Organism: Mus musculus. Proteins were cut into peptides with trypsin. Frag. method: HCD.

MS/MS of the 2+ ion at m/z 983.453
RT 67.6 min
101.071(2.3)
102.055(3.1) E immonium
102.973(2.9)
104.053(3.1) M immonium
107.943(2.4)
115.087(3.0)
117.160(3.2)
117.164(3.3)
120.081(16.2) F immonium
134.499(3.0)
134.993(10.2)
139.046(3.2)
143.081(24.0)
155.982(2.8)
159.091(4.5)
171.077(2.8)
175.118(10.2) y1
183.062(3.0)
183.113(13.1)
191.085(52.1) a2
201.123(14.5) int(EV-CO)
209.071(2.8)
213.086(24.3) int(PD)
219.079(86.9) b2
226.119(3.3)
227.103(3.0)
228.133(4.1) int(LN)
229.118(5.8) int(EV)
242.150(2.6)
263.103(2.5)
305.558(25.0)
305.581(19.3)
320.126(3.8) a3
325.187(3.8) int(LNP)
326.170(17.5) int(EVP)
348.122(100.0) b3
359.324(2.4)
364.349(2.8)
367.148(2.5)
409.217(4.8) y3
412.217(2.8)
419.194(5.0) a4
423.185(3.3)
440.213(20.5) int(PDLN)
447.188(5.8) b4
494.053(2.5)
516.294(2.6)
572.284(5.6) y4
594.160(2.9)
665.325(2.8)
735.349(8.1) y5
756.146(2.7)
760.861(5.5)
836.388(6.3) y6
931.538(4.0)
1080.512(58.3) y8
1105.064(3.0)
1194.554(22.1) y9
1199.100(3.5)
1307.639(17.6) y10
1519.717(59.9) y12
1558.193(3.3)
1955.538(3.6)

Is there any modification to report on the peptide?
No reportable modification.

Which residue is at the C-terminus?
R = arginine.

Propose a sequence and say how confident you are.
SMEVPDLNPFTYYSFR, 99%